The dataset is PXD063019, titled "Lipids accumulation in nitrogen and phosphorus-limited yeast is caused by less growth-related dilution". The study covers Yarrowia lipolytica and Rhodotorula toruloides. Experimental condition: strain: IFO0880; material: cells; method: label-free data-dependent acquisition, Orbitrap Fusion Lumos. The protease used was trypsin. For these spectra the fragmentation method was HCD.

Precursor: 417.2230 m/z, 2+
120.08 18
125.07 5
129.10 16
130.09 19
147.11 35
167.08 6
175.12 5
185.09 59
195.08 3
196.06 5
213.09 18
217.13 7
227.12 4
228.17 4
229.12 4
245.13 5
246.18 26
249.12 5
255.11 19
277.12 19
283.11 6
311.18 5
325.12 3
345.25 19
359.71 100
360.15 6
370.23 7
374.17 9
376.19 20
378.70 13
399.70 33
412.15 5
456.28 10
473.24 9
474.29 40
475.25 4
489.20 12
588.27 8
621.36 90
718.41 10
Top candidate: DPFEVVK
Confidence: 99%
Mods: none
Precursor mass error: -1.9 ppm
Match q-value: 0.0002
Precursor neutral mass: 832.431 Da
Stretches of unproven order: none
Peak identities: y1 at 147.11, y2 at 246.18, y3 at 345.25, y4 at 474.29, y5 at 621.36, y5 2+ at 311.18, y6 at 718.41, y6 2+ at 359.71, b2 at 213.09, b3 at 360.15, b4 at 489.20, b5 at 588.27, y1-H2O at 129.10, y1-NH3 at 130.09, y2-H2O at 228.17, y4-H2O at 456.28, b2-H2O at 195.08, a2 at 185.09, internal PF-CO at 217.13, internal EV at 229.12, internal PF at 245.13, internal FE-CO at 249.12, internal FE at 277.12, internal PFE at 374.17, internal FEV at 376.19, internal PFEV at 473.24, internal FEVV at 475.25, imm. F at 120.08